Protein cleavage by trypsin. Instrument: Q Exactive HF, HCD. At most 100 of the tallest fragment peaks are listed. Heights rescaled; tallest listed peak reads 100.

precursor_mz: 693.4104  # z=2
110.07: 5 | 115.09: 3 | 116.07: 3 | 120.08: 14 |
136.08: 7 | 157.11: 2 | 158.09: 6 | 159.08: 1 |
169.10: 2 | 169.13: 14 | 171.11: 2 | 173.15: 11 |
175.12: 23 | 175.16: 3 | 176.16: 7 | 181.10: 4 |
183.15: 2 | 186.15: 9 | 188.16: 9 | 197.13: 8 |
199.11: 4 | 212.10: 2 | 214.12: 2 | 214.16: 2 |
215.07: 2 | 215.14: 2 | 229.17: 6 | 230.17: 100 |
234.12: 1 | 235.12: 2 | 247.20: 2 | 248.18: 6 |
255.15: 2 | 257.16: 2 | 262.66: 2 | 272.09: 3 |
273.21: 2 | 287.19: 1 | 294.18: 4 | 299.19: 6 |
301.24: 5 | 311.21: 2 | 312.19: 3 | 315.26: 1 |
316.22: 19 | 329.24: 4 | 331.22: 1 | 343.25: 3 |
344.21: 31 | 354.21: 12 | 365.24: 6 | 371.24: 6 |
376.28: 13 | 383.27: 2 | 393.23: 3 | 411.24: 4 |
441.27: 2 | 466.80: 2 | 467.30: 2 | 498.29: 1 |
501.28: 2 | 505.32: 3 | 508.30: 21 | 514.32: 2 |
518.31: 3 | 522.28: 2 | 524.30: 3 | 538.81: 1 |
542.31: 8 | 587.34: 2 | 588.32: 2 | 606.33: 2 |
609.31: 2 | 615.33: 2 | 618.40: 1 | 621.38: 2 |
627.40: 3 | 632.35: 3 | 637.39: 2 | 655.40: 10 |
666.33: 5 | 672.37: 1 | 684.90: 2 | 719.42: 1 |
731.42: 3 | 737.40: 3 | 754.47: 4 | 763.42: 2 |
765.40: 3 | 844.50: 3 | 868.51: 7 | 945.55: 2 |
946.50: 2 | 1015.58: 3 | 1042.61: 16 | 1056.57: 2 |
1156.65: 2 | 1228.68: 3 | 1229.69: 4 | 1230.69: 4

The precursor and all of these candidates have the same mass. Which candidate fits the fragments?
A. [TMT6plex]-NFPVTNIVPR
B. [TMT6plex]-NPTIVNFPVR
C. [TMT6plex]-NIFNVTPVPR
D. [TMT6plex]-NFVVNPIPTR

B, [TMT6plex]-NPTIVNFPVR. Matches (b and y ions) = 5 for A, 15 for B, 5 for C and 3 for D.

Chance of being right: 0.99
Annotated peaks: immonium F = 120.08 | y1-H2O = 157.11 | y1-NH3 = 158.09 | y1 = 175.12 | cleaved tag = 230.17 | y2-NH3 = 257.16 | internal PTI-H2O = 294.18 | internal PTI = 312.19 | a1 = 316.22 | b1 = 344.21 | y3-NH3 = 354.21 | y3 = 371.24 | b2 = 441.27 | y4-NH3 = 501.28 | a3 = 514.32 | y4 = 518.31 | b3-H2O = 524.30 | b3 = 542.31 | y5-NH3 = 615.33 | a4 = 627.40 | y5 = 632.35 | b4-H2O = 637.39 | b4 = 655.40 | internal PTIVNF = 672.37 | p-NH3²⁺ = 684.90 | y6 = 731.42 | b5 = 754.47 | y7 = 844.50 | b6 = 868.51 | y8 = 945.55 | b7 = 1015.58 | y9 = 1042.61